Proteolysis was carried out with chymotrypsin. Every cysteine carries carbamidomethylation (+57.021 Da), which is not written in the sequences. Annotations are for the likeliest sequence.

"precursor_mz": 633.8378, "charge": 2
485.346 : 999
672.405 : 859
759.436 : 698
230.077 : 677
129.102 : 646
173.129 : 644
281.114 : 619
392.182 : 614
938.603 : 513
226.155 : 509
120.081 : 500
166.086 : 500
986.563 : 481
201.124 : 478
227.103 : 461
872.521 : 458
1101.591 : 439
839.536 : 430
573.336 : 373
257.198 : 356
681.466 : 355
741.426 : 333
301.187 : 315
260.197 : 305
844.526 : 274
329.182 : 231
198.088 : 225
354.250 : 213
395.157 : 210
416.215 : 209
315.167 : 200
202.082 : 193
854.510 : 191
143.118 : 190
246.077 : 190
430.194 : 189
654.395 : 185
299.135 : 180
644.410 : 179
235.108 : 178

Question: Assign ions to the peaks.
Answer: 166.086 (y1 +F) | 281.114 (y2 +D) | 395.157 (y3 +N) | 257.198 (b2 +KK) | 573.336 (b6) | 672.405 (b7 +V) | 759.436 (b8 +S) | 872.521 (b9 +L) | 986.563 (b10 +N) | 1101.591 (b11 +D) | 654.395 (b7-H2O) | 741.426 (b8-H2O) | 854.510 (b9-H2O) | 644.410 (a7) | 844.526 (a9) | 315.167 (internal SLN) | 329.182 (internal GTAV) | 430.194 (internal SLND) | 120.081 (immonium F)

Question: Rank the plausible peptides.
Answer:
1. KKSGTAVSLNDF [99%]

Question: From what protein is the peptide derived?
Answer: 2-oxoacid dehydrogenase acyltransferase catalytic domain-containing protein (dlat-2, O45279), residues 145 to 156.

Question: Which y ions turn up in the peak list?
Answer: y1, y2 and y3.

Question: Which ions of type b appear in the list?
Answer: b2, b6, b7, b8, b9, b10 and b11.

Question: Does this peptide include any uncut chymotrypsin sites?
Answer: Missed after L9; count 1.